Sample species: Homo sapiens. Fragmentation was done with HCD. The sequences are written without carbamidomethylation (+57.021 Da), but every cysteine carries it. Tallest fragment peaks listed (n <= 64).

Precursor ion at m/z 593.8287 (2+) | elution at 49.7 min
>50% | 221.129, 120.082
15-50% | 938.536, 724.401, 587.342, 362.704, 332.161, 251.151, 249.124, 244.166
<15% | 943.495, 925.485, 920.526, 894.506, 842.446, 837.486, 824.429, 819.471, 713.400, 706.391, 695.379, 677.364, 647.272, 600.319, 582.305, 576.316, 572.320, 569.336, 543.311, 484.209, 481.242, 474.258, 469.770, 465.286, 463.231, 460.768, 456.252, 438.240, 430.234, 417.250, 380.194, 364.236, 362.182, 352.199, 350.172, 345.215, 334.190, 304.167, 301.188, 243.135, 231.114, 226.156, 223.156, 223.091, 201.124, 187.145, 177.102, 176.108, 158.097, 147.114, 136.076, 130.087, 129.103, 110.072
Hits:
  TFTLHLETPK | 0.99
Calculated mass: 1185.6394 Da; Precursor mass error: +2.9 ppm; Explained intensity: 84%; Observed mass: 1185.643 Da
Identified fragments: 221.129 is a2, 120.082 is Imm-F, 724.401 is y6, 244.166 is y2, 249.124 is b2, 938.536 is y8, 332.161 is b3-H2O, 587.342 is y5, 251.151 is internal-LH, 362.704 is y6++, 110.072 is Imm-H, 345.215 is y3, 350.172 is b3, 226.156 is y2-H2O, 481.242 is internal-HLET, 837.486 is y7, 352.199 is internal-TLH, 129.103 is y1-H2O, 362.182 is internal-HLE-H2O, 474.258 is y4, 147.114 is y1, 706.391 is y6-H2O, 713.400 is b6, 456.252 is y4-H2O, 380.194 is internal-HLE, 569.336 is y5-H2O, 223.156 is internal-LH-CO, 572.320 is a5, 130.087 is y1-NH3, 600.319 is b5, 920.526 is y8-H2O, 465.286 is internal-TLHL, 925.485 is b8-H2O, 582.305 is b5-H2O, 842.446 is b7, 824.429 is b7-H2O, 460.768 is y8-H2O++, 334.190 is internal-TLH-H2O, 231.114 is b2-H2O, 364.236 is internal-LHL, 819.471 is y7-H2O, 543.311 is y9++, 469.770 is y8++, 943.495 is b8, 243.135 is internal-LE